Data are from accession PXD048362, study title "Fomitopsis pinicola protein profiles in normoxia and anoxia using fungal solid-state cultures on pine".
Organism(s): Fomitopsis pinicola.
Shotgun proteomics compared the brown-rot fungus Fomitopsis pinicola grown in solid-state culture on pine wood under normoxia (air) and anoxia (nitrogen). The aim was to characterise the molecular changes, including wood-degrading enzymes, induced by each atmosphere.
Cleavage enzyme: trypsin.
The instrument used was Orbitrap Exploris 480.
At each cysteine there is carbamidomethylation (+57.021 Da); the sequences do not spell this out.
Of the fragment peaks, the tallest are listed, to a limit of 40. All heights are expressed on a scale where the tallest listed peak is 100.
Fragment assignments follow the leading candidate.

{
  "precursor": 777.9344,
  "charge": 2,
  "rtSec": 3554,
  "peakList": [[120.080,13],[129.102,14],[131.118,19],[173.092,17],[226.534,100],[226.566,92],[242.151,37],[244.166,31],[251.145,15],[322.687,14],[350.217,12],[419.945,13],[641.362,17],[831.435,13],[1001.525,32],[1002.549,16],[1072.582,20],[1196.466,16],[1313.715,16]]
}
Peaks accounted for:
  831.435 y8
  1001.525 y10 +GL
  1072.582 y11 +A
  1313.715 y14 +AGL
  242.151 b2 +LQ
  129.102 y1-H2O
Best hit: LQAGLAGLNLGQSANK (moderate, 75%) or LQAGLAGLNIGQSANK (very low, 15%)